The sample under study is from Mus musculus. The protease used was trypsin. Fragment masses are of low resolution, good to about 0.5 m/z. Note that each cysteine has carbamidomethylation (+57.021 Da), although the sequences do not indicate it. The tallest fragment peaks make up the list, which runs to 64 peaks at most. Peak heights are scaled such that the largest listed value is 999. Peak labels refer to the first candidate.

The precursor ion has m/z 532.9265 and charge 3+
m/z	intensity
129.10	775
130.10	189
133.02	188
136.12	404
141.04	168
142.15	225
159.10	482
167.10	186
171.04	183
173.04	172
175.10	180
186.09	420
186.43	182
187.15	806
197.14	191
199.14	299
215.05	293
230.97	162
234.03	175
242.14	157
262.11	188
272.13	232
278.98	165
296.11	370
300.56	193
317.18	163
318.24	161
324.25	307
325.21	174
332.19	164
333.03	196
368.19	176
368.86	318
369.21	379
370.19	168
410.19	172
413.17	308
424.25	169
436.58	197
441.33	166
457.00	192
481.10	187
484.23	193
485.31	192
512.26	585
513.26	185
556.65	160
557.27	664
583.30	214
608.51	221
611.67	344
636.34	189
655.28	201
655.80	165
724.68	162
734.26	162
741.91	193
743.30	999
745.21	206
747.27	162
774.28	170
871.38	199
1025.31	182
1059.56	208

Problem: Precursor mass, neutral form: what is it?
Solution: First m/z − 1.00728, then × 3: 1595.758 Da.

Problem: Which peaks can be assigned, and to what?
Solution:
imm. Y 136.12
imm. W 159.10
y1 175.10
a2 187.15
b2 215.05
y2 272.13
y3 369.21
y5 557.27
y10(2+) 611.67
y6 743.30
y7 871.38
y9 1059.56

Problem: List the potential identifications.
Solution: ITCYMGKWSTPPR, probability 0.99

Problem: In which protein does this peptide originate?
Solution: Complement factor H (Cfh, P06909), residues 918 to 930.

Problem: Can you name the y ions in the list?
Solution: y1, y2, y3, y5, y6, y7, y9 and y10.